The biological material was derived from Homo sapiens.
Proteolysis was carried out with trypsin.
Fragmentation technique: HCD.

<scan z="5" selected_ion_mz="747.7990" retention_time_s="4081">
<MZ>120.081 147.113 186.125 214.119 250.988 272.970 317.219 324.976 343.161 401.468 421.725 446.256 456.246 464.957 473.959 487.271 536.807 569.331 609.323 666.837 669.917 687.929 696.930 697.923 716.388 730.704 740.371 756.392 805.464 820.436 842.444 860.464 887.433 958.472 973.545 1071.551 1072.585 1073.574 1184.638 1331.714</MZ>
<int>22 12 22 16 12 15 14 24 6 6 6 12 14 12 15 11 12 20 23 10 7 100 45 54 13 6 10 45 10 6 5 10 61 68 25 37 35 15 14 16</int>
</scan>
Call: NVELLFSGLVINTAGEMAGAFVAVFLLAMFYEGLK
How sure: very high, 99%
Chemical formula: C176H272N38O47S2
Protein's organism: Homo sapiens
Precursor neutral mass: 3733.959 Da
Residues whose order the peaks leave open: N1-V2, F6-L9, V10-V24, G33-L34
Peak assignments:
958.472 y8
887.433 y7
756.392 y6
1071.551 y9
973.545 b9
609.323 y5
186.125 a2
120.081 immonium F
569.331 b5
214.119 b2
1331.714 y11
456.246 b4
1184.638 y10
317.219 y3
446.256 y4
147.113 y1
343.161 b3
842.444 b8-18